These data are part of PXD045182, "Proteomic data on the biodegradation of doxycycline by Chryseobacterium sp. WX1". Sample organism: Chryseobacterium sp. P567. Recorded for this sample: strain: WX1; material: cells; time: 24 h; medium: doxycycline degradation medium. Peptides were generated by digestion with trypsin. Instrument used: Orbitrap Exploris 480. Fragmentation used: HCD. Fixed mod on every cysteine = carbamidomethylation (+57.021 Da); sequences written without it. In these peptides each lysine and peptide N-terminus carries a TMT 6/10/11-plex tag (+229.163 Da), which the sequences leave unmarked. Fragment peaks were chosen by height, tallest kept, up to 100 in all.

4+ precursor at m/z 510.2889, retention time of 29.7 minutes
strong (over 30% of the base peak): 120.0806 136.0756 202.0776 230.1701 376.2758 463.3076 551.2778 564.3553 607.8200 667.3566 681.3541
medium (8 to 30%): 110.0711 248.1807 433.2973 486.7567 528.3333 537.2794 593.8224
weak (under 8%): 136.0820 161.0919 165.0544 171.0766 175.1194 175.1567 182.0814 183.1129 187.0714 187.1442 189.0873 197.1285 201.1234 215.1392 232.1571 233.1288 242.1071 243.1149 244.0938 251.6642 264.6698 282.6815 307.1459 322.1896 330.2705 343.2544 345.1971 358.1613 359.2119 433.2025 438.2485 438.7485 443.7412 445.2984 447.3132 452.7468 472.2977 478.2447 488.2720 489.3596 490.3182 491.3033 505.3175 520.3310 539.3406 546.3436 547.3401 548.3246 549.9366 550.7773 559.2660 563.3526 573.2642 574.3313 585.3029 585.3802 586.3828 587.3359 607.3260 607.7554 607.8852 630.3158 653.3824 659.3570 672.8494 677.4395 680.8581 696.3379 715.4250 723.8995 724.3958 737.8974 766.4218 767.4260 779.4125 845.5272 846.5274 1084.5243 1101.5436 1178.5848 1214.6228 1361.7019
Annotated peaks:
120.0806	immonium F
161.0919	int. TS-CO
171.0766	int. TS-H2O
187.1442	int. IT-CO
189.0873	int. TS
197.1285	int. IT-H2O
215.1392	int. IT
230.1701	cleaved tag
232.1571	y2 2+
282.6815	y3 2+
358.1613	int. DEL
376.2758	y1
445.2984	y2-H2O
463.3076	y2
478.2447	b7-NH3 2+
486.7567	b7 2+
488.2720	b3
546.3436	y3-H2O
551.2778	b8 2+
564.3553	y3
587.3359	b4
607.8200	b9 2+
677.4395	y4
681.3541	b10 2+
737.8974	b11 2+
767.4260	y11-NH3 2+
779.4125	b12-H2O 2+
1084.5243	b8-NH3
1101.5436	b8
1214.6228	b9
1361.7019	b10
Top candidate: NSGVNRDELFITSK 99%
Intensity explained: 61%
Bond coverage: 9 of 13
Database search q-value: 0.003
Order not shown by the fragments: N1-G3, N5-D7